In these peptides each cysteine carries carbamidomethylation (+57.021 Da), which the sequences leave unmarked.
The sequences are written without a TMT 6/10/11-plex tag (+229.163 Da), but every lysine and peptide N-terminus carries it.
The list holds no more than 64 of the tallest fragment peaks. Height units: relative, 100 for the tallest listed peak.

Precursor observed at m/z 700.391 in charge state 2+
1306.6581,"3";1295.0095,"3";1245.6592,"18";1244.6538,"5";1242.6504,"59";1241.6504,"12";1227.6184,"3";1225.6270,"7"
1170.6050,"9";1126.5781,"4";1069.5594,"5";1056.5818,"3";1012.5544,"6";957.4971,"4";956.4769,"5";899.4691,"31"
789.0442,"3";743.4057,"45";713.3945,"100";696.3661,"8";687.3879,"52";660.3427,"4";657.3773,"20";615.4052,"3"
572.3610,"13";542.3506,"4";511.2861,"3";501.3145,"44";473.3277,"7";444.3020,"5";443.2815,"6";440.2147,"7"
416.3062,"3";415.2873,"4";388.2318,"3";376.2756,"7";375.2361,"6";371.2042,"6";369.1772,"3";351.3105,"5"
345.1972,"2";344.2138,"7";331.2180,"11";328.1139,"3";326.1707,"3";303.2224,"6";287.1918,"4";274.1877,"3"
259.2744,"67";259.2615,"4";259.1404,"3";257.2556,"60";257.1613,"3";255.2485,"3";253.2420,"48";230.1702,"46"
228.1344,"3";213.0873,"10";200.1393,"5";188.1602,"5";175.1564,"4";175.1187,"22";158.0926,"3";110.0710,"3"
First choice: TLQDPDLNVR
Est. probability: 99%
Mods: only the fixed ones
Formula: C57[13C]4H103N16[15N]O20
Theoretical neutral mass: 1398.7670 Da
Bond coverage: 8 of 9
Observed mass: 1398.767 Da
Fragment annotation:
y1+ +R: 175.1187
y2+ +V: 274.1877
y3+ +N: 388.2318
y4+ +L: 501.3145
y6+ +PD: 713.3945
y8+ +QD: 956.4769
y9+ +L: 1069.5594
b1+ +T: 331.2180
b2+ +L: 444.3020
b3+ +Q: 572.3610
b4+ +D: 687.3879
b6+ +PD: 899.4691
b7+ +L: 1012.5544
y1-NH3+: 158.0926
y2-NH3+: 257.1613
y3-NH3+: 371.2042
y6-NH3+: 696.3661
a1+: 303.2224
a2+: 416.3062
PDL internal: 326.1707
DPD internal: 328.1139
PDLN internal: 440.2147
tag ion: 230.1702

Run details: Sample origin: Mytilus galloprovincialis. Recorded for this sample: run type: fraction series; material: gills; mixed conditions: control, solvent control (acetone) and TDCPP 10 µg/L at 7 and 28 days; extract: high pH reversed-phase peptide fraction; fraction: fraction 3. For digestion, trypsin was used. Acquired on LTQ Orbitrap Elite.